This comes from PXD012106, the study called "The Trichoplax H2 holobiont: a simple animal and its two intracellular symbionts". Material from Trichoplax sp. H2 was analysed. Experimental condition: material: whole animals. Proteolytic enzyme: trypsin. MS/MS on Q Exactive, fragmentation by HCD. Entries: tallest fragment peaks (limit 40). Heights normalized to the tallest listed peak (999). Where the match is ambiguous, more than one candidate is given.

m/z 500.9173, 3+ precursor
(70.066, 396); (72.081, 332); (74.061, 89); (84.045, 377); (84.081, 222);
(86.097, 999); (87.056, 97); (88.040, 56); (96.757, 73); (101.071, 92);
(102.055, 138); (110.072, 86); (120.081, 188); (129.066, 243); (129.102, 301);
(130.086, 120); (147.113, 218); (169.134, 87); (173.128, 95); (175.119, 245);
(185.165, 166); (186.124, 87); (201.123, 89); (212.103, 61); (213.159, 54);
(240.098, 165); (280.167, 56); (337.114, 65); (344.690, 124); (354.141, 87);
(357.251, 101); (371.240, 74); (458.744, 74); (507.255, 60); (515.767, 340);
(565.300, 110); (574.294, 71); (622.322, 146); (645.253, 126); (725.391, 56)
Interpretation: EQNVNLDELRDR
Assignment confidence: 0.99
PTMs: none; Calculated mass: 1499.7328 Da; Precursor error: -1.8 ppm; Matched intensity: 53%; Protein match: Cytochrome b-c1 complex subunit Rieske, mitochondrial (TRIADDRAFT_24746, B3RVC6); Residues: 114-125
Peaks accounted for: 72.081 -> imm. V; 84.045 -> imm. E-H2O; 86.097 -> imm. L/I; 87.056 -> imm. N; 88.040 -> imm. D; 101.071 -> imm. Q; 102.055 -> a1; 175.119 -> y1; 240.098 -> b2-H2O; 280.167 -> y4++; 344.690 -> y5++; 354.141 -> b3-H2O; 458.744 -> y7++; 507.255 -> y8-NH3++; 515.767 -> y8++; 565.300 -> y9++; 622.322 -> y10++